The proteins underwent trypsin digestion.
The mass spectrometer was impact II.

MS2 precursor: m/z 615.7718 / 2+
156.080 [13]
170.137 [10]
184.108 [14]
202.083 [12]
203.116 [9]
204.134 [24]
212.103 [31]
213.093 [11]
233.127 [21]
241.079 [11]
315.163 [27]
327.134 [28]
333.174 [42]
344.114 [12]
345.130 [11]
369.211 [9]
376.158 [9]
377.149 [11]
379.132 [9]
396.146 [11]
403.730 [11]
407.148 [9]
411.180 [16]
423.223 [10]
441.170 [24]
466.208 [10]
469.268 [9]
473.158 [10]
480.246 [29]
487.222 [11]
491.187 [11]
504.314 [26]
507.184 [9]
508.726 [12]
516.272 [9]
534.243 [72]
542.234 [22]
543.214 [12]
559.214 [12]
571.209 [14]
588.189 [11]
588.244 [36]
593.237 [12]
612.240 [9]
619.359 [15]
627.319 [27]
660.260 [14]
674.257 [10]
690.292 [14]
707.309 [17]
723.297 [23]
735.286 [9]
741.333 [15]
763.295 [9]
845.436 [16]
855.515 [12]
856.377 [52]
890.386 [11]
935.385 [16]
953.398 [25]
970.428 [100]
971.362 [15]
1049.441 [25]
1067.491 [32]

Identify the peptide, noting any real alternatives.
#1 YPNDNFFEGK: 99%

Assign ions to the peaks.
y8 = 970.428; y9^2 = 534.243; y7 = 856.377; y3 = 333.174; int(PNDNF) = 588.244; y9 = 1067.491; y4 = 480.246; y3-H2O = 315.163; y5 = 627.319; y8-NH3 = 953.398; y2 = 204.134; int(PNDN) = 441.170; a2 = 233.127; int(NDNF) = 491.187; b4-NH3 = 473.158

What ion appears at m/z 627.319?
The ion y5 accounts for m/z 627.319: the last 5 residues (FFEGK), charge 1+.

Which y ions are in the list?
y2, y3, y4, y5, y7, y8 and y9.